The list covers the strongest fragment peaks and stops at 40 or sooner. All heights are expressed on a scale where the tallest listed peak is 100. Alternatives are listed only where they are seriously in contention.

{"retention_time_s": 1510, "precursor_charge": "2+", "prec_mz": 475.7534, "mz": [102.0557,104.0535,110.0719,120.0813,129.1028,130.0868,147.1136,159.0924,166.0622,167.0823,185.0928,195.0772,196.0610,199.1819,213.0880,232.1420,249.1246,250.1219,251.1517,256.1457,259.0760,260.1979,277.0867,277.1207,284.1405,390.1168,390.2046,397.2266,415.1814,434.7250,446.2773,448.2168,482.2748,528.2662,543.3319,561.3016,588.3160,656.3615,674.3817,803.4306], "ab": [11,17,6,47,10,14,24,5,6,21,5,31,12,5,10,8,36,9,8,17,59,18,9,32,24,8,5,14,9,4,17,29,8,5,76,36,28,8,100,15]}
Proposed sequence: FELLSEGR
Confidence in the match: near certain
Molecular formula: C42H67N11O14
Calculated mass: 949.4869 Da
Error: +5.6 ppm
Share of listed intensity explained: 39%
Backbone bonds with an ion: 5 of 7
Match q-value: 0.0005
Protein: Electron transfer flavoprotein subunit alpha (DEACI_0460, A0A8S0WVS4)
Protein positions: 21-28
Species: Acididesulfobacillus acetoxydans
Labelled peaks: 102.0557 imm. E, 120.0813 imm. F, 232.1420 y2, 249.1246 a2, 277.1207 b2, 390.2046 b3, 448.2168 y4, 561.3016 y5, 674.3817 y6, 803.4306 y7

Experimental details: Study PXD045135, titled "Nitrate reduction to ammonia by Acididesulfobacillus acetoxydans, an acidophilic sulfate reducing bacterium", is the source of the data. The sample was taken from Acididesulfobacillus acetoxydans. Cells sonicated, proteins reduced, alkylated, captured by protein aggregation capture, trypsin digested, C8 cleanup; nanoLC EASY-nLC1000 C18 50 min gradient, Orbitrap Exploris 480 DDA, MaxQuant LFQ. Sample details: strain: DSM 29876; material: cells; medium: anoxic basal medium with glycerol and yeast extract; time: mid-exponential phase; treatment: sulfate as electron acceptor (20 mM sulfate). The digest was prepared with trypsin. Run on Orbitrap Exploris 480, fragmented with HCD.